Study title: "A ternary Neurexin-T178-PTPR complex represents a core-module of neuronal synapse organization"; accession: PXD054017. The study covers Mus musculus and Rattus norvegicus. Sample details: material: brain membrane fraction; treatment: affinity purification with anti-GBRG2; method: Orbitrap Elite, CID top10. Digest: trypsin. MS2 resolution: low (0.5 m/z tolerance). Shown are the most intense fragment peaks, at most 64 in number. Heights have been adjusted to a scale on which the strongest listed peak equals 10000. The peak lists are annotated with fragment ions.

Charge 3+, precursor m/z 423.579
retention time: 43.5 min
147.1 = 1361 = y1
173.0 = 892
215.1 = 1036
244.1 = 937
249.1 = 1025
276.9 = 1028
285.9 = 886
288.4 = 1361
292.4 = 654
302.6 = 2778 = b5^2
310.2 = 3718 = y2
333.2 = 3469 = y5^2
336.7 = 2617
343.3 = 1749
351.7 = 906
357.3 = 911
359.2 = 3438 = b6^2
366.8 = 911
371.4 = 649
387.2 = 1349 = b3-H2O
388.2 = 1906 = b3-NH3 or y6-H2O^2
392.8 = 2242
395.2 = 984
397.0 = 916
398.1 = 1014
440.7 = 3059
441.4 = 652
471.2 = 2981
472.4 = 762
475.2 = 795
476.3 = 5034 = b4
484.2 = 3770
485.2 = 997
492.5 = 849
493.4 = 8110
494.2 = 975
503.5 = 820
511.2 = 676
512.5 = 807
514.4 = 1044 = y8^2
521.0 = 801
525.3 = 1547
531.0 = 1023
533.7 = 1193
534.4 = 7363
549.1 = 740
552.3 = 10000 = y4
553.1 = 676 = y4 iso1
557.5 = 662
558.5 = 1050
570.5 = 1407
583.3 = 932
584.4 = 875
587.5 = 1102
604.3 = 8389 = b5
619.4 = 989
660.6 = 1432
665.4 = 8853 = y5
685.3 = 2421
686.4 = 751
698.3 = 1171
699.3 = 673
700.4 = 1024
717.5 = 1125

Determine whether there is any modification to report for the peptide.
None.

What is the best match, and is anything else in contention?
KLYAQLEIYK
Confidence in the match: very high
Lower-ranked matches: nothing close